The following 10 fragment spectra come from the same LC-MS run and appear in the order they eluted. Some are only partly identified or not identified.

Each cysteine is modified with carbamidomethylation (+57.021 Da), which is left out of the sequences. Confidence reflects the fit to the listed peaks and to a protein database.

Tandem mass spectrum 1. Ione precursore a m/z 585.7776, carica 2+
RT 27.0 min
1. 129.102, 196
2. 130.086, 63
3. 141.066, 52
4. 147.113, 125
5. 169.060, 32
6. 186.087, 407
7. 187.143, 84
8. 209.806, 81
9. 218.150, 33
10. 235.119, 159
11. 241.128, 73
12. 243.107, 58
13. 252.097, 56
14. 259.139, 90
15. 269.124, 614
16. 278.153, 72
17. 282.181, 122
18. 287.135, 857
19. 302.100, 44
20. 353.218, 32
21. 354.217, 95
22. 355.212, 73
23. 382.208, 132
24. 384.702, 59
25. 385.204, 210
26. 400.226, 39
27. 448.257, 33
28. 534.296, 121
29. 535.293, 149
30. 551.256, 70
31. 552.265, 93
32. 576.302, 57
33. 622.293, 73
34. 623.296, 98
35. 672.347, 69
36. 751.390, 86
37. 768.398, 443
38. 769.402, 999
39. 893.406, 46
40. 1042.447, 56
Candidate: KASMVSSSDMK (high, 90%)
Monoisotopic mass: 1169.5420 Da; Backbone bonds with an ion: 4 of 10; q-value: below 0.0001
Matched peaks: y1 at 147.113, y2 at 278.153, y10 at 1042.447, b5++ at 259.139, b9 at 893.406, y1-H2O at 129.102, y1-NH3 at 130.086

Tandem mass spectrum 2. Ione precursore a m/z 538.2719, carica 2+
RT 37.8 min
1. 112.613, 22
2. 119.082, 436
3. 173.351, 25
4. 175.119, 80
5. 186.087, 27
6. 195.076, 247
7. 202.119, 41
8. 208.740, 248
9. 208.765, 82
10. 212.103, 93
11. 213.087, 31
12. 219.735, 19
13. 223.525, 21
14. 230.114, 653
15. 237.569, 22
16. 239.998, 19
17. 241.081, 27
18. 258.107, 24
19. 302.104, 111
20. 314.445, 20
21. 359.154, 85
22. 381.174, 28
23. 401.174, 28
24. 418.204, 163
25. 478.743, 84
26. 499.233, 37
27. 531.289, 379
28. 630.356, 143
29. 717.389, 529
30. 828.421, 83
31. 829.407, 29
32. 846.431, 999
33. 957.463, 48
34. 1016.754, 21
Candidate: TQESVLNER (very high, 99%)
Monoisotopic mass: 1074.5306 Da; Backbone bonds with an ion: 6 of 8; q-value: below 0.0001; Taxon: Liquorilactobacillus hordei
Matched peaks: y1 at 175.119, y3 at 418.204, y4 at 531.289, y5 at 630.356, y6 at 717.389, y7 at 846.431, b2 at 230.114, b3 at 359.154, y3-NH3 at 401.174, y7-H2O at 828.421, y7-NH3 at 829.407, y8-NH3 at 957.463, y8-H2O++ at 478.743, b2-H2O at 212.103, b2-NH3 at 213.087, a2 at 202.119, internal QE at 258.107

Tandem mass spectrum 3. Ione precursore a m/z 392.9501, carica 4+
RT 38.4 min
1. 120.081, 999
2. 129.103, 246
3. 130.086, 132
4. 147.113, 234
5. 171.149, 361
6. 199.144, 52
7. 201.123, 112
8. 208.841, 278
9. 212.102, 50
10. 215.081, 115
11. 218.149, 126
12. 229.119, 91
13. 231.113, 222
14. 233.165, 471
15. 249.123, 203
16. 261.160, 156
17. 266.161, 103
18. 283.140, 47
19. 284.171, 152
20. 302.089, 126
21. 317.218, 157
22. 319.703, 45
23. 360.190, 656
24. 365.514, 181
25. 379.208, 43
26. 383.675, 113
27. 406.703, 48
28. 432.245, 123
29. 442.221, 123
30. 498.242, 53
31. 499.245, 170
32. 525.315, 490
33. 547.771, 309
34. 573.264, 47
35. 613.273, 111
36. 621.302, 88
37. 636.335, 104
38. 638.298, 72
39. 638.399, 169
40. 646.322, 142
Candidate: VVEFPNAAKDEHGR (very high, 99%)
Monoisotopic mass: 1567.7743 Da; Backbone bonds with an ion: 8 of 13; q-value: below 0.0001; Taxon: Liquorilactobacillus hordei
Matched peaks: y4 at 498.242, y5 at 613.273, y7++ at 406.703, y8++ at 442.221, y9++ at 499.245, y10++ at 547.771, y10+++ at 365.514, y11++ at 621.302, b2 at 199.144, a2 at 171.149, internal PNA at 283.140, F immonium at 120.081

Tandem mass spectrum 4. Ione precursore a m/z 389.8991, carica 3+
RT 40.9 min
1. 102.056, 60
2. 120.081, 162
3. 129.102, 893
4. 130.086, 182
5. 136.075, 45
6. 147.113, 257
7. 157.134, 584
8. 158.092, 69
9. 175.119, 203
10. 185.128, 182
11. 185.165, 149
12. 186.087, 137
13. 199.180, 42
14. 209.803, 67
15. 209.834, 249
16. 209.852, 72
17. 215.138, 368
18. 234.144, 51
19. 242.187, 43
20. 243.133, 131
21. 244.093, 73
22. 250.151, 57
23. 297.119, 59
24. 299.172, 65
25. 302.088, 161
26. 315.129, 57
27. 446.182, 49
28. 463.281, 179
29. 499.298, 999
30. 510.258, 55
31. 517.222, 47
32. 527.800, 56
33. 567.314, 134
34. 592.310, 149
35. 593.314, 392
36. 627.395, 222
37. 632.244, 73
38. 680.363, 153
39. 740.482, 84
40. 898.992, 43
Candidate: LENALKPINR (very high, 99%)
Monoisotopic mass: 1166.6772 Da; Backbone bonds with an ion: 6 of 9; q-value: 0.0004; Taxon: Liquorilactobacillus hordei
Matched peaks: y1 at 175.119, y4 at 499.298, y4++ at 250.151, y5 at 627.395, y6 at 740.482, y8++ at 463.281, y9++ at 527.800, b2 at 243.133, y1-NH3 at 158.092, a2 at 215.138, internal ENA-H2O at 297.119, internal NAL at 299.172, internal ENA at 315.129, E immonium at 102.056

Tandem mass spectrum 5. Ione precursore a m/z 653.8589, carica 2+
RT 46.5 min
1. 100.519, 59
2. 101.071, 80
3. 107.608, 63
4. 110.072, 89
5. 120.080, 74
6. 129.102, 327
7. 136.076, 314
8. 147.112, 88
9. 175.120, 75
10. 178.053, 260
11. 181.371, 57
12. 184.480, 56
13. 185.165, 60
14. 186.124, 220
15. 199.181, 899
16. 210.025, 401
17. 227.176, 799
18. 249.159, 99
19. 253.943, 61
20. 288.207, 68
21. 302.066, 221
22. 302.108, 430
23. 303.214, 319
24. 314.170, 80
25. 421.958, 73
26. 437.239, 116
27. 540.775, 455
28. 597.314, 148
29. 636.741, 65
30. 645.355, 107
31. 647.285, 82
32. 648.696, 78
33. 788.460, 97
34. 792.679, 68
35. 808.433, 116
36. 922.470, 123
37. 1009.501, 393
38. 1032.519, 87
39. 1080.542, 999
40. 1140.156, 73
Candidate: LLASNYNIDRK (very high, 99%)
Monoisotopic mass: 1305.7041 Da; Backbone bonds with an ion: 8 of 10; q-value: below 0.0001; Taxon: Liquorilactobacillus hordei
Matched peaks: y1 at 147.112, y2 at 303.214, y5 at 645.355, y6 at 808.433, y7 at 922.470, y8 at 1009.501, y9 at 1080.542, y9++ at 540.775, y10++ at 597.314, b2 at 227.176, y1-H2O at 129.102, a2 at 199.181, Y immonium at 136.076

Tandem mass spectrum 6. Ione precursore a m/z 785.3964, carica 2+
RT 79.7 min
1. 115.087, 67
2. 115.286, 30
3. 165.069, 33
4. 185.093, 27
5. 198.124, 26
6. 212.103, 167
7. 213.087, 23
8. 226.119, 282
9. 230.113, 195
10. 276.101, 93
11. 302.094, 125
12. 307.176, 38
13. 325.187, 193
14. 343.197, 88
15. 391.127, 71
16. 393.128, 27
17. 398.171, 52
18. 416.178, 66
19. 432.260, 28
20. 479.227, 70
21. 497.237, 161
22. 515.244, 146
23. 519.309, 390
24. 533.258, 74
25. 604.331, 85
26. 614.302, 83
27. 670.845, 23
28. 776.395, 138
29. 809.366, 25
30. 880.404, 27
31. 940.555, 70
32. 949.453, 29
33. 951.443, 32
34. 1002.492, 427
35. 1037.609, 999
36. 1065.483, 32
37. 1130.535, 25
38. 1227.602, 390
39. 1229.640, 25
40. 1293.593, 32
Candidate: QTLPQPWDNITEK (high, 90%)
Monoisotopic mass: 1568.7835 Da; Backbone bonds with an ion: 5 of 12; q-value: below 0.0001; Taxon: Liquorilactobacillus hordei
Matched peaks: y5 at 604.331, y8 at 1002.492, y9 at 1130.535, y10 at 1227.602, y10++ at 614.302, y11++ at 670.845, b2 at 230.113, b3 at 343.197, b2-H2O at 212.103, b2-NH3 at 213.087, b3-H2O at 325.187, b8-NH3 at 949.453, parent-H2O++ at 776.395

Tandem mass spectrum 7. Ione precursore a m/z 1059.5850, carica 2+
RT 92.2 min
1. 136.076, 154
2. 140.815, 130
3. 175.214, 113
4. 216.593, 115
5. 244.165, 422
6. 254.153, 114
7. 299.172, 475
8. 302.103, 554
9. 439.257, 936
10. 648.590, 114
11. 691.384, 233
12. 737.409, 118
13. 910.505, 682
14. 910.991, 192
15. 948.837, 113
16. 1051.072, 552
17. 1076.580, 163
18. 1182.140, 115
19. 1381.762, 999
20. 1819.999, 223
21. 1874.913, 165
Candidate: QAVPLIDPHAPLVGTGIEYK (very low, 30%); or QAVPLLDPHAPLVGTGIEYK (very low, 30%)
These differ only by I and L, which have the same mass.
Matched peaks (top candidate): y10 at 1076.580, y13 at 1381.762, y13++ at 691.384, y17 at 1819.999, y17++ at 910.505, b3 at 299.172, b7 at 737.409, parent-NH3++ at 1051.072, internal PLID at 439.257, Y immonium at 136.076

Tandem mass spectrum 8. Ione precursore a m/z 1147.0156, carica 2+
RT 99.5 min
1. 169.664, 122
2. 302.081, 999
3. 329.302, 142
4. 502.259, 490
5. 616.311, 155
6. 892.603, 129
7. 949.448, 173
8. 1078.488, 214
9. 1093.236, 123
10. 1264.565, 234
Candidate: GLGEMNADQLWETTMNPETR (high, 90%)
Monoisotopic mass: 2292.0151 Da; Backbone bonds with an ion: 5 of 19; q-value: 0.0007
Matched peaks: y4 at 502.259, y5 at 616.311, y8 at 949.448, y9 at 1078.488, y10 at 1264.565

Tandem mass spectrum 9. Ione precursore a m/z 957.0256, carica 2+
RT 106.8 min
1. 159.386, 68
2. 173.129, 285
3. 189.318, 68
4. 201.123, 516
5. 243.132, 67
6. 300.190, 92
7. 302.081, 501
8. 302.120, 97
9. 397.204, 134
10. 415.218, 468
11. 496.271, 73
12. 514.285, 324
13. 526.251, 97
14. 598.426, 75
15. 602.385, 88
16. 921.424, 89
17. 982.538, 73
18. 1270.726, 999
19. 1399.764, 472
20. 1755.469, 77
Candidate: SLVDVEPVLTEESIALAK (high, 90%)
Monoisotopic mass: 1912.0405 Da; Backbone bonds with an ion: 6 of 17; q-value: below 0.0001; Taxon: Liquorilactobacillus hordei
Matched peaks: y6 at 602.385, y12 at 1270.726, y13 at 1399.764, b2 at 201.123, b3 at 300.190, b4 at 415.218, b5 at 514.285, b4-H2O at 397.204, b5-H2O at 496.271, a2 at 173.129

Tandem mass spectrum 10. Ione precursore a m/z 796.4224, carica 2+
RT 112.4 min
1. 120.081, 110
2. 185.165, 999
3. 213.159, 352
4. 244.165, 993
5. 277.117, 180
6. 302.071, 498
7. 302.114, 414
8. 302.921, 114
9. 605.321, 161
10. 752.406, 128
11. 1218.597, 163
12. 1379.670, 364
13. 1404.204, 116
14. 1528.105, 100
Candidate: VIGNDLDLFFVDPK (high, 90%)
Monoisotopic mass: 1590.8294 Da; Backbone bonds with an ion: 4 of 13; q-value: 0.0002; Taxon: Liquorilactobacillus hordei
Matched peaks: y2 at 244.165, y5 at 605.321, y6 at 752.406, y12 at 1379.670, b2 at 213.159, a2 at 185.165, F immonium at 120.081

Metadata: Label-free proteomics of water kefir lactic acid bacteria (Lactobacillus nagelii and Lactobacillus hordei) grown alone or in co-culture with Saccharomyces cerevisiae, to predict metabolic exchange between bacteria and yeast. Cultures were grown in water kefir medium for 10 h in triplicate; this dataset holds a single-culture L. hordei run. Sample conditions: organism: Liquorilactobacillus hordei; strain: TMW 1.1822; material: whole culture cells; treatment: none (single culture); time: 10 hour; medium: water kefir medium. Proteolysis was carried out with trypsin. The instrument in this experiment was Q Exactive HF; ions were fragmented by HCD.